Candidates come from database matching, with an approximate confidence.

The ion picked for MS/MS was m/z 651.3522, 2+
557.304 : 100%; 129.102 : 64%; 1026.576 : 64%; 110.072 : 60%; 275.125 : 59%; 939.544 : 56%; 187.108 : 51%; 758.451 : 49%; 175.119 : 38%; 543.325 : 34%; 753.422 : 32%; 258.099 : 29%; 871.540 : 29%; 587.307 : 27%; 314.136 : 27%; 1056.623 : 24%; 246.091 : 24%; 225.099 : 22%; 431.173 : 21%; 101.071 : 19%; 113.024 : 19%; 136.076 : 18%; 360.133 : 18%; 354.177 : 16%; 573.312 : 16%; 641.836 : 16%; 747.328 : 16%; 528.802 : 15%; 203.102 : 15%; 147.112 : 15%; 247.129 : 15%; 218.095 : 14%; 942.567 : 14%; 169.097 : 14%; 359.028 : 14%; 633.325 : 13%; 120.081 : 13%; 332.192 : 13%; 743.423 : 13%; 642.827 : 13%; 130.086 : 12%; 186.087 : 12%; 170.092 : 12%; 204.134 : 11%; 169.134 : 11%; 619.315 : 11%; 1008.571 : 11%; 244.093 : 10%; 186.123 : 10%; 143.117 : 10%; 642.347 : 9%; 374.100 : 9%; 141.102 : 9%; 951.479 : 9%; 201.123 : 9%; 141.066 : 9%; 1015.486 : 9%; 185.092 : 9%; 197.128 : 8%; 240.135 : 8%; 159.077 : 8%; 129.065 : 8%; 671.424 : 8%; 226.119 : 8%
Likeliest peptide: NMNAISKPLASR
Est. probability: 99%
Other contenders: none
Modifications: none
Monoisotopic mass: 1300.6922 Da
Error: -1.8 ppm
From protein: H/ACA ribonucleoprotein complex subunit 2 (DPMN_166619, A0A9D4F2F7)
Residues: 33-44
Residues the ladder does not order: N1-M2, P8-S11
Marked peaks:
y1 175.119
y5 543.325
y6 671.424
y7 758.451
y8 871.540
y9 942.567
y10 1056.623
y10++ 528.802
b2 246.091
b3 360.133
b4 431.173
a2 218.095
precursor-H2O++ 642.347
precursor-NH3++ 642.827

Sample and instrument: The specimen is from Dreissena rostriformis bugensis. The sample: material: digestive gland. Proteins were subjected to digestion with trypsin. The mass spectrometer used for acquisition was Q Exactive HF-X.